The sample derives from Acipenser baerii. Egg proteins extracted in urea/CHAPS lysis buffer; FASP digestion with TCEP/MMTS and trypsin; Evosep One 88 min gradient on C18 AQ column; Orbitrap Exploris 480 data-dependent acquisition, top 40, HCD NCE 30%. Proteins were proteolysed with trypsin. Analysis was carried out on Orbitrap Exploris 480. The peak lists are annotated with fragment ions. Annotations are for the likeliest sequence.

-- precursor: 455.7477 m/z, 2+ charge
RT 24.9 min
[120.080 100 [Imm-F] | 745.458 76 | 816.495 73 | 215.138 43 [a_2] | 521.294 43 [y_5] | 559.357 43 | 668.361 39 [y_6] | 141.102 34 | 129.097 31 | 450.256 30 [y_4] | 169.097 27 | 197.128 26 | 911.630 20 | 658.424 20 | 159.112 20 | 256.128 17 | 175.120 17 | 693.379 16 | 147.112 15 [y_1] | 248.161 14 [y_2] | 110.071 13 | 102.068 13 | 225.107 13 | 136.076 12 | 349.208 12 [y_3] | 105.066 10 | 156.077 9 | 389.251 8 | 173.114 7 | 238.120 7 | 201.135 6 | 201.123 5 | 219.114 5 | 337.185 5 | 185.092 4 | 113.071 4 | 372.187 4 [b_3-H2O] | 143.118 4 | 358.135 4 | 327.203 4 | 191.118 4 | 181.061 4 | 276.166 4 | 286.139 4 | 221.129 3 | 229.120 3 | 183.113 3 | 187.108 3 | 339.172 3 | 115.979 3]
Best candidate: ELFATTTK
Estimated probability: 0.99
Calculated monoisotopic mass: 909.4807 Da | Matched intensity: 34% | Bond coverage: 6 of 7 | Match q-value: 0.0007